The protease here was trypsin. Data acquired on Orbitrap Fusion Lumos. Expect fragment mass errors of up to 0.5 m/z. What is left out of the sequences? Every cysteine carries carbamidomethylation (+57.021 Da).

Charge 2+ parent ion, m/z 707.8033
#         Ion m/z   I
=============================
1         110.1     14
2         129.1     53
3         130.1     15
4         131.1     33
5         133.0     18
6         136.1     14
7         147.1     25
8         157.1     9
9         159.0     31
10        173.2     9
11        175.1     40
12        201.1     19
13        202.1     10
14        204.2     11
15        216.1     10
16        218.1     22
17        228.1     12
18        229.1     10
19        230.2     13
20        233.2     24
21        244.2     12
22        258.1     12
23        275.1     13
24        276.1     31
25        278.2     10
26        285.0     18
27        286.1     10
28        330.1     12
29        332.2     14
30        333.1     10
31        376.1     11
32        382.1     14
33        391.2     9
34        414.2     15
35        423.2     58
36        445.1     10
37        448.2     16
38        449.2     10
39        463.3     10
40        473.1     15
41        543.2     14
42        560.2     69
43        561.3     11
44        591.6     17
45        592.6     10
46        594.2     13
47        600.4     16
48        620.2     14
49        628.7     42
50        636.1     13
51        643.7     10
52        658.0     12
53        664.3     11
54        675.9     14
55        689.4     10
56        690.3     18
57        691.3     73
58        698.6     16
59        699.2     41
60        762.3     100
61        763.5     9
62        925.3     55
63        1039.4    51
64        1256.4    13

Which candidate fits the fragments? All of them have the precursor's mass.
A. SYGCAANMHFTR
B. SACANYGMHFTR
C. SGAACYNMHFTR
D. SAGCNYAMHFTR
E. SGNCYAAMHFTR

(D)

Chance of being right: 99%
Fragment assignments:
ion	m/z
H immonium	110.1
a2	131.1
Y immonium	136.1
y1-H2O	157.1
b2	159.0
y1	175.1
b3	216.1
y2-H2O	258.1
y2	276.1
b4	376.1
y3	423.2
y7^2	463.3
b5-NH3	473.1
y4-NH3	543.2
y4	560.2
y4+i	561.3
y9^2	600.4
y10^2	628.7
b6-NH3	636.1
y11^2	664.3
y5	691.3
precursor-H2O^2	698.6
y6	762.3
y6+i	763.5
y7	925.3
y8	1039.4
y10	1256.4